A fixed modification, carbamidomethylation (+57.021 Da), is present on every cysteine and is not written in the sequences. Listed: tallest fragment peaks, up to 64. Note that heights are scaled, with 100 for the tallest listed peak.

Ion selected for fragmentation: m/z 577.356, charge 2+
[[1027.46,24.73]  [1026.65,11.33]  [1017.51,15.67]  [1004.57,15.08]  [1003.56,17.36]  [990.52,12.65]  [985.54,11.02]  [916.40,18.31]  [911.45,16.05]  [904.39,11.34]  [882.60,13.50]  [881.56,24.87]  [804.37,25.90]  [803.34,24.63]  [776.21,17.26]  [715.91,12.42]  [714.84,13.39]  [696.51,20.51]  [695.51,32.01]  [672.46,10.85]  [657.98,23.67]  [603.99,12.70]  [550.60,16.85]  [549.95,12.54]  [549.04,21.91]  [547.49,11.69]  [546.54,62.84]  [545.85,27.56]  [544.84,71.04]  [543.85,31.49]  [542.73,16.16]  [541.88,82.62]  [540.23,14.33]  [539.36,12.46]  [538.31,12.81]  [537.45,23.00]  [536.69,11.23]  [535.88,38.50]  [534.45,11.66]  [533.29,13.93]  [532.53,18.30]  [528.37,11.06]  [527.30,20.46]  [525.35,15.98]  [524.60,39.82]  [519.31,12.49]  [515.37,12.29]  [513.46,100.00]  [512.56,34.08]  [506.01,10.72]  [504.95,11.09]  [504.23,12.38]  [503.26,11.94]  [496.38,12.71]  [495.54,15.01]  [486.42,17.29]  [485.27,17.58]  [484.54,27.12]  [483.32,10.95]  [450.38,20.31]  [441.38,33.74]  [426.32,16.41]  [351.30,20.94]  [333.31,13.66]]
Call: GAGSGELK(+4.03)VTVK(+4.03)
Confidence: very strong
Other candidates: nothing close
Modifications: a SILAC label on K8 and a SILAC label on K12
Molecular formula: C49H80[2H]8N14O17
Calculated monoisotopic mass: 1152.6954 Da
Share of listed intensity explained: 24%
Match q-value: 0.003
Residues the ladder does not order: G3-S4, G5-E6, L7-K8
Marked peaks: 351.30 y(3), 450.38 y(4), 695.51 y(6), 881.56 y(8), 441.38 y(8)++, 513.46 y(10)++, 549.04 y(11)++, 803.34 b(9), 904.39 b(10), 1003.56 b(11), 985.54 b(11)-H2O, 882.60 y(8) iso1

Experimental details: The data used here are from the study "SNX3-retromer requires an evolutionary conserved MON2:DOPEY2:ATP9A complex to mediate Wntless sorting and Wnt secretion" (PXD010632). The analysed material came from Homo sapiens. SILAC-labelled (light/medium/heavy) RPE-1 cells lysed in NP40 buffer; GFP nanotrap immunoisolation; pooled beads eluted in LDS buffer; SDS-PAGE separation; LC-MS/MS on LTQ Orbitrap Velos. Experimental condition: strain: RPE-1; material: cell lysate; extract: GFP nanotrap immunoprecipitation; silac channels: GFP (light), GFP-SNX3 (medium), GFP-SNX12 (heavy). The digestion used trypsin. Fragmentation by CID; spectra measured on LTQ Orbitrap Velos. Fragment tolerance: 0.5 m/z.